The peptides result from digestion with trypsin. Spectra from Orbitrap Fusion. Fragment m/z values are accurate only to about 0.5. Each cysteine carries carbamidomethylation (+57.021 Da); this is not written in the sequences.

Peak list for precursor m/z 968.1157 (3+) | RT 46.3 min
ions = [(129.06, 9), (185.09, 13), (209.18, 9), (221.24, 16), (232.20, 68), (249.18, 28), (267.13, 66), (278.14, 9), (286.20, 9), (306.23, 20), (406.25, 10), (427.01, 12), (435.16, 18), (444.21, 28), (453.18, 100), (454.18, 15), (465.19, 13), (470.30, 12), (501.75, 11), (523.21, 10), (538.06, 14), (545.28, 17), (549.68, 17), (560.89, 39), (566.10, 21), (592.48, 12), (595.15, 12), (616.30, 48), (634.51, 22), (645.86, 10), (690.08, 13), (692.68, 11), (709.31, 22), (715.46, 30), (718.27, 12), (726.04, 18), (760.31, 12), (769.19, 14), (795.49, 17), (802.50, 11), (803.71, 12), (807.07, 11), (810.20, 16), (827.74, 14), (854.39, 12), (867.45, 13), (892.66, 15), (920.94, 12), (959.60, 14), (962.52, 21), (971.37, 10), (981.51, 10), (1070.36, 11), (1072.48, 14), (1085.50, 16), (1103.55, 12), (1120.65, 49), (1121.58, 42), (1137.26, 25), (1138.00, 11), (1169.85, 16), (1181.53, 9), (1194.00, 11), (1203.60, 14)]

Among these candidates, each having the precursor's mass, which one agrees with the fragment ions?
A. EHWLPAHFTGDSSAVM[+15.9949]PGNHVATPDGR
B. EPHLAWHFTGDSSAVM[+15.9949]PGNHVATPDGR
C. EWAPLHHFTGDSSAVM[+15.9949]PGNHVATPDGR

The answer is A.

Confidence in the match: 99%
Fragment annotation:
y2 232.20
b2-H2O 249.18
b2 267.13
b3-H2O 435.16
y4 444.21
b3 453.18
b3 iso1 454.18
y5 545.28
y6 616.30
y12^2+ 634.51
b12^2+ 690.08
y7 715.46
b14^2+ 769.19
y18^2+ 892.66
y11-NH3 1103.55
y11 or y22^2+ 1120.65